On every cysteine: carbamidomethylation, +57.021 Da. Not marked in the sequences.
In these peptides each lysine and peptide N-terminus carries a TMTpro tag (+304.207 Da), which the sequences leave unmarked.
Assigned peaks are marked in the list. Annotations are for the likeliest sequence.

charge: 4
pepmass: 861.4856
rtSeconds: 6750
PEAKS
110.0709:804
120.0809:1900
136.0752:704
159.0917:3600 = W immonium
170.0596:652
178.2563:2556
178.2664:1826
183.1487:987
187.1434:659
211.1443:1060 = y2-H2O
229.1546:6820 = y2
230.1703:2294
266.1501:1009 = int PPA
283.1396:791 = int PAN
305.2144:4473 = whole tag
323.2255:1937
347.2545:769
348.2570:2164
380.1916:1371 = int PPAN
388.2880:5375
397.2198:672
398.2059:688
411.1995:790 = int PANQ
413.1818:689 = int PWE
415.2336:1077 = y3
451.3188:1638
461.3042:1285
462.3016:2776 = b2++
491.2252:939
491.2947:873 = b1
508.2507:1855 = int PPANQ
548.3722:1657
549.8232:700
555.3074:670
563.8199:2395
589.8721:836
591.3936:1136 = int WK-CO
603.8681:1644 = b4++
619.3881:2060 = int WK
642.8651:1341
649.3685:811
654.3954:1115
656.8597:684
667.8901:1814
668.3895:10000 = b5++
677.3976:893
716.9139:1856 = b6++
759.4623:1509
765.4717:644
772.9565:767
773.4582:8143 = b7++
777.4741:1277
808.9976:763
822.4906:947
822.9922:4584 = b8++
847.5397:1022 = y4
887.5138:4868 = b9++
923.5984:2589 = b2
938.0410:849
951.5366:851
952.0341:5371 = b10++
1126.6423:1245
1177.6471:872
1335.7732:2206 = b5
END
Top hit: WKPWEPLVEEPPANQWKWPI
Assignment confidence: 99%
Modifications: only the fixed ones
Formula: C149[13C]21H247N31[15N]6O38
Explained intensity: 59%
Taxon: Mus musculus
Measured neutral mass: 3441.913 Da
Residues whose order the peaks leave open: P3-W4, P11-W16, P19-I20

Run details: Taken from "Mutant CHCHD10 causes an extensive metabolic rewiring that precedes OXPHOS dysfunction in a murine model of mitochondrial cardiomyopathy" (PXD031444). The sample originates from Mus musculus. Conditions of this sample: material: heart. For digestion, trypsin was used. The peptide ions were fragmented by HCD; the mass spectrometer was Orbitrap Fusion Lumos.